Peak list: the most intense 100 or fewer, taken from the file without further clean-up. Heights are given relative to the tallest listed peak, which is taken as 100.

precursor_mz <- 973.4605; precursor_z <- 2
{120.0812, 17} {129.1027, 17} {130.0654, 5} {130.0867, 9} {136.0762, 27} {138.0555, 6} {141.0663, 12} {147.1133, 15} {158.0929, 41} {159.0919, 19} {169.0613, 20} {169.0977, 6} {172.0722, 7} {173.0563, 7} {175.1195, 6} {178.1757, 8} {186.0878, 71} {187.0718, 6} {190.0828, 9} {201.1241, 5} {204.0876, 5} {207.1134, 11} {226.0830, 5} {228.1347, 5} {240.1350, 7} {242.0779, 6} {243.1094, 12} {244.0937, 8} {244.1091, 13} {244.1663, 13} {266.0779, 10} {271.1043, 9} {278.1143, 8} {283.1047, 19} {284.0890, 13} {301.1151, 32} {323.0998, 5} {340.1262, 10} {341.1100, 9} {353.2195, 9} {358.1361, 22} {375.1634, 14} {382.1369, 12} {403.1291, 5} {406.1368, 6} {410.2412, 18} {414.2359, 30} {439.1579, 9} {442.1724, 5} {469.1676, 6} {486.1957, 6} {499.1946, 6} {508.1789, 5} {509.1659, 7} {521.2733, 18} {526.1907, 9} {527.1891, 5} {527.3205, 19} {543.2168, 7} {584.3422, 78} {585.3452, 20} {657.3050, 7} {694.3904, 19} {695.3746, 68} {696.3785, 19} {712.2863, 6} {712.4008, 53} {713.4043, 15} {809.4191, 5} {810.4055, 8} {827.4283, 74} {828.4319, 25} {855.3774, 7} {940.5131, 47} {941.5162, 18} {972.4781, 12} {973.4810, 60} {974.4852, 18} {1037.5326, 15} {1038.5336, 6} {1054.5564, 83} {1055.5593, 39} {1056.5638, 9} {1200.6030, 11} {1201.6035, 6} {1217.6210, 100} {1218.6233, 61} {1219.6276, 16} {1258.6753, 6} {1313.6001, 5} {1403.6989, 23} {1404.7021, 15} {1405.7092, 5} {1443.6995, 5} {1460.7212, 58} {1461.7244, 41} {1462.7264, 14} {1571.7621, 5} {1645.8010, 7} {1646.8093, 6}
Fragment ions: 129.1027 [y(1)-18], 130.0867 [y(1)-17], 136.0762 [Imm-Y], 147.1133 [y(1)], 158.0929 [a(2)], 159.0919 [Imm-W], 169.0613 [b(2)-17], 173.0563 [int DG], 186.0878 [b(2)], 187.0718 [int AD], 228.1347 [int NL], 243.1094 [int GQG], 244.0937 [int DQ], 244.1091 [int GW], 278.1143 [int YN], 283.1047 [b(3)-18], 284.0890 [b(3)-17], 301.1151 [b(3)], 340.1262 [b(4)-18], 341.1100 [b(4)-17], 358.1361 [b(4)], 414.2359 [y(4)], 469.1676 [b(5)-17], 486.1957 [b(5)], 526.1907 [b(6)-17], 527.1891 [b(6)-17 M+1], 527.3205 [y(5)], 543.2168 [b(6)], 584.3422 [y(6)], 585.3452 [y(6) M+1], 695.3746 [y(7)-17], 696.3785 [y(7)-17 M+1], 712.4008 [y(7)], 713.4043 [y(7) M+1], 809.4191 [y(8)-18], 810.4055 [y(8)-17], 827.4283 [y(8)], 828.4319 [y(8) M+1], 940.5131 [y(9)], 941.5162 [y(9) M+1], 1037.5326 [y(10)-17], 1038.5336 [y(10)-17 M+1], 1054.5564 [y(10)], 1055.5593 [y(10) M+1], 1056.5638 [y(10) M+2], 1200.6030 [y(11)-17], 1201.6035 [y(11)-17 M+1], 1217.6210 [y(11)], 1218.6233 [y(11) M+1], 1219.6276 [y(11) M+2], 1403.6989 [y(12)], 1404.7021 [y(12) M+1], 1405.7092 [y(12) M+2], 1443.6995 [y(13)-17], 1460.7212 [y(13)], 1461.7244 [y(13) M+1], 1462.7264 [y(13) M+2], 1571.7621 [y(14)-17], 1645.8010 [y(15)], 1646.8093 [y(15) M+1]
Potential peptides: {"NADGQGWYNLDQGLN[-17.0265]GIK": "70%", "another sequence or form": "30%"}
Observed mass: 1944.906 Da

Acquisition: The proteins were cleaved with trypsin. Spectra were recorded on Orbitrap Fusion Lumos using HCD fragmentation.